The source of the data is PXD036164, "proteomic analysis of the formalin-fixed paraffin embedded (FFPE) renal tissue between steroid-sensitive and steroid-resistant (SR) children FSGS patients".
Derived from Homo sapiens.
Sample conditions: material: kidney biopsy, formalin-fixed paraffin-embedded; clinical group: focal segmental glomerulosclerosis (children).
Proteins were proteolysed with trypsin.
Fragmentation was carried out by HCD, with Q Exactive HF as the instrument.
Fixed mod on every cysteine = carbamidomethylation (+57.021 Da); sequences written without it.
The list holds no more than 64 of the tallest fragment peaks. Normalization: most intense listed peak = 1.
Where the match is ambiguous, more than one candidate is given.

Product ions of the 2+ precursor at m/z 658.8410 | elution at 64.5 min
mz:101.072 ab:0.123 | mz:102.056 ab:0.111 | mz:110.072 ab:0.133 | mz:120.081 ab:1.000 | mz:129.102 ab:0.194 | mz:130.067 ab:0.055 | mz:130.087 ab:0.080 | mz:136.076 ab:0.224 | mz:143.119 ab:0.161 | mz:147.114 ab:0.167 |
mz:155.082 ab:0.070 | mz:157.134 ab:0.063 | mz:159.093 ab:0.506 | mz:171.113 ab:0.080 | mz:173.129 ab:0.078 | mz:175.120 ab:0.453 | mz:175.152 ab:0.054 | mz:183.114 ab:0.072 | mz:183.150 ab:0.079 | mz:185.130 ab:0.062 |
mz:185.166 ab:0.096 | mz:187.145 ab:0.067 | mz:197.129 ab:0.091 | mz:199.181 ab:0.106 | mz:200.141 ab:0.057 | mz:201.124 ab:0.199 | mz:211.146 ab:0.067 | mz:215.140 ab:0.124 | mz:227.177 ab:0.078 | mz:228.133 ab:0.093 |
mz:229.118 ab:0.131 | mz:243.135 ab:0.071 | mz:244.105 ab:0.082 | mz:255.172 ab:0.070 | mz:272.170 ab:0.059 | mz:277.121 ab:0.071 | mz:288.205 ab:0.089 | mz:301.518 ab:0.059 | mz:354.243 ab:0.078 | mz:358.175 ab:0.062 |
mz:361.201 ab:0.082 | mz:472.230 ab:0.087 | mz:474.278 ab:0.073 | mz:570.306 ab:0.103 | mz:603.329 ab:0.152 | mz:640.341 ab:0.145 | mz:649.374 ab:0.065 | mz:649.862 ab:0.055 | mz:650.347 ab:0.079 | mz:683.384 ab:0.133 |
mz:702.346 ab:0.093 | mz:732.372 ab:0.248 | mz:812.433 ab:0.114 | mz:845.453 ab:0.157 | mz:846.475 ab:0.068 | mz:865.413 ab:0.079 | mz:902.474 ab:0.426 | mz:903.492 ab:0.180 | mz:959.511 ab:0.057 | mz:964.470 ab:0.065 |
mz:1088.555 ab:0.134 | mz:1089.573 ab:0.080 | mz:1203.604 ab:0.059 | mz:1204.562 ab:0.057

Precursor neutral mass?
Result 1315.667 Da; calc: (m/z − 1.00728) × 2.

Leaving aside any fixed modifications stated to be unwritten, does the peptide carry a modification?
Yes. Modification list: deamidation on Q6.

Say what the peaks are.
175.120 -> y1 +R; 361.201 -> y2 +W; 474.278 -> y3 +L; 603.329 -> y4 +E; 732.372 -> y5 +Q(deam); 845.453 -> y6 +L; 902.474 -> y7 +G; 1088.555 -> y8 +W; 229.118 -> b2 +LD; 358.175 -> y5-NH3++; 201.124 -> a2; 102.056 -> imm(E); 159.093 -> imm(W)

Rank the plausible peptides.
#1 LDWGLQ(deam)ELWR, 0.99